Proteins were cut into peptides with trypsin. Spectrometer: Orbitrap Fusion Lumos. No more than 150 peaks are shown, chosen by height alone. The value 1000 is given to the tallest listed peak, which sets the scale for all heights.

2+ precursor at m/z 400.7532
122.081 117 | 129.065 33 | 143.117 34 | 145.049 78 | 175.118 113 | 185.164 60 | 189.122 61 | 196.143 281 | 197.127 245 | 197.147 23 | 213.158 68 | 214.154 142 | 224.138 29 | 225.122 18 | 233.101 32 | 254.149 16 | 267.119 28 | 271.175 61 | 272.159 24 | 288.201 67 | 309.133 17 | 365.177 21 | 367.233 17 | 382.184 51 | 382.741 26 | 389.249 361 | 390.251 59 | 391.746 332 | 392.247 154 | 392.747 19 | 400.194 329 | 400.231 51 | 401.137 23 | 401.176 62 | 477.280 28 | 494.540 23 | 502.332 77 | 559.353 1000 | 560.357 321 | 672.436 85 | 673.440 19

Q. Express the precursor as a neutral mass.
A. 799.492 Da, the result of (m/z minus 1.00728) times 2.

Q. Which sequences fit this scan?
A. QIGLTIR - 90%; or QLGITLR - 5%

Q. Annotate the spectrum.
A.
| m/z | ion |
|---|---|
| 175.118 | y1 |
| 214.154 | a2 |
| 224.138 | b2-H2O |
| 225.122 | b2-NH3 |
| 254.149 | internal-GLT-H2O |
| 271.175 | a3 |
| 272.159 | internal-GLT |
| 288.201 | y2 |
| 389.249 | y3 |
| 390.251 | y3 M+1 |
| 391.746 | prec-H2O(2+) |
| 392.247 | prec-H2O(2+) M+1 |
| 392.747 | prec-H2O(2+) M+2 |
| 502.332 | y4 |
| 559.353 | y5 |
| 560.357 | y5 M+1 |
| 672.436 | y6 |
| 673.440 | y6 M+1 |

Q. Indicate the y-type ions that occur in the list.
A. y1, y2, y3, y4, y5 and y6.

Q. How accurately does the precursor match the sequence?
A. By calculation the m/z is 400.7531, which means an error of +0.3 ppm.